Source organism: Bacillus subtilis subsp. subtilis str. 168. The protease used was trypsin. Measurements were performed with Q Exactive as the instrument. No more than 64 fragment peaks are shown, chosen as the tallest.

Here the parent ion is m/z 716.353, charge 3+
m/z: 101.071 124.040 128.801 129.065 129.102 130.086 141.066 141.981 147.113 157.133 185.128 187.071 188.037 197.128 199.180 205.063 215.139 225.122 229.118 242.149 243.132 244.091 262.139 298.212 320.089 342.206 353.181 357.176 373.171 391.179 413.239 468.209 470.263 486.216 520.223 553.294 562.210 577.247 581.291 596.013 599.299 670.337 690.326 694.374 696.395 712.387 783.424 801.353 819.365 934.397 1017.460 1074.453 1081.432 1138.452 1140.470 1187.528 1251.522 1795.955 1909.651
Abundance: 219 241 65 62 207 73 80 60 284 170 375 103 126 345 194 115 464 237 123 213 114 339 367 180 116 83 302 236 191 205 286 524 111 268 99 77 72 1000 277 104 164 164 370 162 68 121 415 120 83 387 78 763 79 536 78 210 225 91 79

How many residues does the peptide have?
Residues: 19.

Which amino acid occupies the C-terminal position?
It is lysine (K).

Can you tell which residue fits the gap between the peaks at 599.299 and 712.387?
Between the peaks lies a gap of 113.088, matching leucine or isoleucine (L/I), for which the residue mass is 113.084.

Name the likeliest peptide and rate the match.
#1 ELQDIIAILGM[Oxidation]DELGEEDK - 99%

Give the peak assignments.
y(5) = 577.25; y(10)-CH4SO = 1074.45; y(10) = 1138.45; b(4)-H2O = 468.21; a(2) = 215.14; b(7) = 783.42; y(8) = 934.40; internal IA = 185.13; y(6) = 690.33; y(2) = 262.14; internal QD = 244.09; b(3)-H2O = 353.18; internal DIIA = 413.24; y(1) = 147.11; b(5)-H2O = 581.29; b(4) = 486.22; b(2)-H2O = 225.12; internal LQD = 357.18; y(11) = 1251.52; imm Q = 101.07; internal LQ = 242.15; y(1)-H2O = 129.10; y(3) = 391.18; y(3)-H2O = 373.17; internal IIA = 298.21; internal IA-CO = 157.13; b(5) = 599.30; b(6)-H2O = 694.37; internal DI = 229.12; b(6) = 712.39; y(7)-H2O = 801.35; internal GM[Oxidation]D = 320.09; internal GM[Oxidation] = 205.06; b(2) = 243.13; internal LQDI = 470.26; internal GE = 187.07; y(4) = 520.22; y(7) = 819.37; y(9) = 1081.43; y(1)-NH3 = 130.09

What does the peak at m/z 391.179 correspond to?
Peak m/z 391.179 -> y(3): the last 3 residues (EDK), charge 1+.

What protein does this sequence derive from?
ATP synthase subunit beta (atpD, P37809), residues 379 to 397.